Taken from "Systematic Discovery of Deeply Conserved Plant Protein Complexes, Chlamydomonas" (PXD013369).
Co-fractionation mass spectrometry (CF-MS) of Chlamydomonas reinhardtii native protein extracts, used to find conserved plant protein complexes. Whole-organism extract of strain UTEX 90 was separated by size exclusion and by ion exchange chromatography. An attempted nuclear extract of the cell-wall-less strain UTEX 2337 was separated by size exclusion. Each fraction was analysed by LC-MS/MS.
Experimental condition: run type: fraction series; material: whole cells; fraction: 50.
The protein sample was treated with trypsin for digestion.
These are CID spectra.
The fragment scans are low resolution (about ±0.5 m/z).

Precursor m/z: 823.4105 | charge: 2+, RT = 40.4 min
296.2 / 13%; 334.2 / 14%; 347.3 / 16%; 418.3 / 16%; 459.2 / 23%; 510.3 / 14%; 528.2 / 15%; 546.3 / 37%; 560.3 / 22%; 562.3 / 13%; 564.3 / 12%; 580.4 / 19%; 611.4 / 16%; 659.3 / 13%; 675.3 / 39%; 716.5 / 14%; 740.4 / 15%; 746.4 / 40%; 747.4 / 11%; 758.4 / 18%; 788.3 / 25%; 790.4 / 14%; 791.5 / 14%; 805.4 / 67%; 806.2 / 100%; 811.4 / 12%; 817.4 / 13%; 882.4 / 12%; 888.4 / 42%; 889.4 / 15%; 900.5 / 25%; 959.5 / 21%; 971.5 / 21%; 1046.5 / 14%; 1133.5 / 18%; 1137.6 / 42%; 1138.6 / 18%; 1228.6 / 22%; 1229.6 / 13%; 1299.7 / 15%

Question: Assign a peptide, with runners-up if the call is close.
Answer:
1. GAIEAASSAAAADAAATAR: 0.99

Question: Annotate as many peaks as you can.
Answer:
y3: 347.3
y4: 418.3
y6: 560.3
a8: 659.3
y7: 675.3
b9-H2O: 740.4
y8: 746.4
y8 13C: 747.4
b9: 758.4
b10-H2O: 811.4
y9: 817.4
b11-H2O: 882.4
y10: 888.4
y10 13C: 889.4
b11: 900.5
y11: 959.5
b12: 971.5
y12: 1046.5
y13: 1133.5
b15: 1228.6
b15 13C: 1229.6
b16: 1299.7

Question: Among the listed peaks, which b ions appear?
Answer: b9, b11, b12, b15 and b16.